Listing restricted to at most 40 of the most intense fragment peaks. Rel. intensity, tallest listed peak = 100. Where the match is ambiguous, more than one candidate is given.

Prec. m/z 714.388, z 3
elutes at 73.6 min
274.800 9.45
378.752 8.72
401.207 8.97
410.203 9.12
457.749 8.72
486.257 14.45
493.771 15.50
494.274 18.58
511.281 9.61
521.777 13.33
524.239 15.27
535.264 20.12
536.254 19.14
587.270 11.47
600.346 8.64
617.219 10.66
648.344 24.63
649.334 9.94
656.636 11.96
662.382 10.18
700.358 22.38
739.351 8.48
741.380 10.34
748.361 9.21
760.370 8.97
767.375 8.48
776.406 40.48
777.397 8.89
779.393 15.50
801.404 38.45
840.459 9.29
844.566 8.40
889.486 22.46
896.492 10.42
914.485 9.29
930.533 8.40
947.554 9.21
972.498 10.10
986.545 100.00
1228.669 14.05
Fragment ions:
| m/z | ion |
|---|---|
| 535.264 | y4 |
| 648.344 | y5 |
| 776.406 | y6 |
| 889.486 | y7 |
| 986.545 | y8 |
| 493.771 | y8²⁺ |
| 801.404 | b8 |
| 914.485 | b9 |
| 662.382 | y12-NH3²⁺ |
| 896.492 | b9-H2O |
| 494.274 | y8²⁺ iso1 |
Putative peptide: TLSLSGNQLGALPLQLC(cam)SLR [0.90]
Modifications: carbamidomethylation on C17; Explained intensity: 49%; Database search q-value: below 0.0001; Residues the ladder does not order: T1-Q8, G10-L12, C17-R20

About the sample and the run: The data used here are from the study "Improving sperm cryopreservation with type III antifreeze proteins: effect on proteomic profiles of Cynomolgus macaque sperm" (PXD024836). Washed sperm were sonicated in lysis buffer, and protein was quantified by BCA and digested with trypsin. Peptides were separated on a 25 cm C18 column with a nanoElute UHPLC and analysed label-free on a timsTOF Pro in PASEF mode. The sample: organism: Macaca fascicularis; material: sperm. For digestion, trypsin was used. Analysis was carried out on timsTOF Pro.